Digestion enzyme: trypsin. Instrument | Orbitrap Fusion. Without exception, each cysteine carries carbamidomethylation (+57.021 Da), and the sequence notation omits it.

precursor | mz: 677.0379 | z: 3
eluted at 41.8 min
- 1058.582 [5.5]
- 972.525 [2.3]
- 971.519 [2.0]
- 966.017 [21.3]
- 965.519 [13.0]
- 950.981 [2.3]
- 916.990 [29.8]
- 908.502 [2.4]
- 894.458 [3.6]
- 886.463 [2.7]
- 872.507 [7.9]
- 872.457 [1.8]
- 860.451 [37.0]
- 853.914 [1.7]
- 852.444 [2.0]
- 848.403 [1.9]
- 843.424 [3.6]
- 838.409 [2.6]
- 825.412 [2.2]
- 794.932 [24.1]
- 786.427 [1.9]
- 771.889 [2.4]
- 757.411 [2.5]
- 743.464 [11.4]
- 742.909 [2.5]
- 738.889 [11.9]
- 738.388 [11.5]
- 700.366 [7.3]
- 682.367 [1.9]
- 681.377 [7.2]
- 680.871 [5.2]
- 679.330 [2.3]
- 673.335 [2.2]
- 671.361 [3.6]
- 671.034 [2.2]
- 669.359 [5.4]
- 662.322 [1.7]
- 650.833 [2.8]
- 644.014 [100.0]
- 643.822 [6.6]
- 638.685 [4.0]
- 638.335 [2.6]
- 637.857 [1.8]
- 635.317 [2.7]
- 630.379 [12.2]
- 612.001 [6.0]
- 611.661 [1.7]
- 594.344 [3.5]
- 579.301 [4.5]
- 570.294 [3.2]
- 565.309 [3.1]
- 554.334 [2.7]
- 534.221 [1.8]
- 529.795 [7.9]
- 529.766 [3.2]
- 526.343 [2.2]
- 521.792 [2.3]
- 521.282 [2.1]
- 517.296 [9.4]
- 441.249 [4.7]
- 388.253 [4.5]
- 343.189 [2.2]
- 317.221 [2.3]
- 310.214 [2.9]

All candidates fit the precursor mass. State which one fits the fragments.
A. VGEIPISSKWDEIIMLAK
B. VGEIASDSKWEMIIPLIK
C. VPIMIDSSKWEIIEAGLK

C
Matches among the b and y ions: 1 for A, 1 for B and 23 for C.

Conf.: confident
Annotated peaks: 644.014 [y17+++], 860.451 [y15++], 916.990 [y16++], 794.932 [y14++], 966.017 [y17++ isotope], 965.519 [y17++], 630.379 [y6], 738.889 [y13++ isotope], 738.388 [y13++], 743.464 [y7], 517.296 [y5], 872.507 [y8], 529.795 [y9++], 700.366 [b12++], 681.377 [y12++ isotope], 643.822 [b11++], 1058.582 [y9], 669.359 [b6], 680.871 [y12++], 441.249 [b4], 579.301 [b10++], 388.253 [y4], 671.361 [precursor-NH3+++], 843.424 [b8], 570.294 [b10-H2O++], 310.214 [b3], 554.334 [b5], 635.317 [b11-NH3++], 317.221 [y3], 972.525 [b9 isotope], 825.412 [b8-H2O], 526.343 [a5], 671.034 [precursor-H2O+++], 521.282 [y9-NH3++], 971.519 [b9], 611.661 [y16+++]